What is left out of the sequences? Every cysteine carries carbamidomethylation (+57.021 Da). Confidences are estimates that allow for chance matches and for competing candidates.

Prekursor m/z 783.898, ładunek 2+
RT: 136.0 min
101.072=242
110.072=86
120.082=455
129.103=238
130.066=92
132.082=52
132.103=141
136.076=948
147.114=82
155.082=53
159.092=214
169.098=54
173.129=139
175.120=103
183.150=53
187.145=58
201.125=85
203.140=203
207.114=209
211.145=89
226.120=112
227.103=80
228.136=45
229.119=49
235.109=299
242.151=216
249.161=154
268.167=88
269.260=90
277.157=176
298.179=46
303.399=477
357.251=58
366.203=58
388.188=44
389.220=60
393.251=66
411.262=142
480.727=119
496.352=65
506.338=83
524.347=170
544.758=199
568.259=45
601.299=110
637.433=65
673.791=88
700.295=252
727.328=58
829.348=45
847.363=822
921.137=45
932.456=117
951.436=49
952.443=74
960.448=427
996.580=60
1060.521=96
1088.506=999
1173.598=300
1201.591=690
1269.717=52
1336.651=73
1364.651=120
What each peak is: Imm-Q (101.072); Imm-F (120.082); y1+ (132.103); Imm-Y (136.076); y2+ (203.140); YA-CO internal (207.114); YA internal (235.109); LQ internal (242.151); LY-CO internal (249.161); LY internal (277.157); y3+ (366.203); FLQ internal (389.220); b8++ (480.727); b9++ (544.758); b10++ (601.299); b6+ (700.295); b7-H2O+ (829.348); b7+ (847.363); a8+ (932.456); b8+ (960.448); b9+ (1088.506); a10+ (1173.598); b10+ (1201.591); a11+ (1336.651); b11+ (1364.651)
Candidate peptides:
1. RPSDDEFLQLYAL - 99%
Modifications: none
Elemental formula: C71H107N17O23
Matched intensity: 67%
Source protein: Acyl-CoA-binding protein homolog (Acbp2, P42281)
Protein positions: 19-31
Observed mass: 1565.781 Da
Residues the ladder does not order: R1-E6

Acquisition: Derived from Drosophila melanogaster. Protease for the digest: trypsin. Fragmentation | HCD.